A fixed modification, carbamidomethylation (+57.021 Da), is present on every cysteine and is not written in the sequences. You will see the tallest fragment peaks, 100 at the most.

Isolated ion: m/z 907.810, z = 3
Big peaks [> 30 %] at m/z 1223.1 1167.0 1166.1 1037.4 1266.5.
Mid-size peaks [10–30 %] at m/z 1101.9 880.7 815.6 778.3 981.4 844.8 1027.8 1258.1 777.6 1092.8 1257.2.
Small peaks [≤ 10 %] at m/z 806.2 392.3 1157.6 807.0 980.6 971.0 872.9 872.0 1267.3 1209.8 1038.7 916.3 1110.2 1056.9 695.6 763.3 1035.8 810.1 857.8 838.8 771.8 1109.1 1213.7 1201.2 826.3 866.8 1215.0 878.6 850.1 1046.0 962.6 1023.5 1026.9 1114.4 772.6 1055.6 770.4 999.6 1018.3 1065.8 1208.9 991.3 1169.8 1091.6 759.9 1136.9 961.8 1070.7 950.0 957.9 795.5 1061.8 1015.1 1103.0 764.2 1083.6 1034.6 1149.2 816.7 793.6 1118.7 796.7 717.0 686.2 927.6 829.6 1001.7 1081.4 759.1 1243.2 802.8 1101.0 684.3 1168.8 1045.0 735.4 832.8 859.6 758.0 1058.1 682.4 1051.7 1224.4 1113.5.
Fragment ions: y9 at 962.6 | y10 at 1091.6 | y21^3+ at 777.6 | b3 at 392.3 | b9 at 1034.6 | b15^2+ at 880.7 | b16^2+ at 916.3 | b17^2+ at 980.6 | b18^2+ at 1037.4 | b19^2+ at 1101.9 | b21^2+ at 1223.1 | b22^2+ at 1266.5 | b19-H2O^2+ at 1092.8 | b22-H2O^2+ at 1257.2 | y15^2+ or b22^3+ at 844.8 | b20^2+ or y21^2+ at 1166.1
Proposed peptide: DYIIQSAKDKVQKLEAEIEELSTA
Conf.: very strong, 99%
PTMs: none
Elemental formula: C119H197N29O43
Share of listed intensity explained: 39%
Bond coverage: 10 of 23
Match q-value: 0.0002
Measured neutral mass: 2720.408 Da
Residues whose order the peaks leave open: D1-I3, I4-D9, K10-L14, E20-L21, T23-A24

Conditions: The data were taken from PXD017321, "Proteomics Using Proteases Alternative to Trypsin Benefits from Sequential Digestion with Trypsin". The sample was prepared from Schizosaccharomyces pombe OY26. Instrument = LTQ Orbitrap Elite; fragmentation = CID. MS2 resolution: low (0.5 m/z tolerance).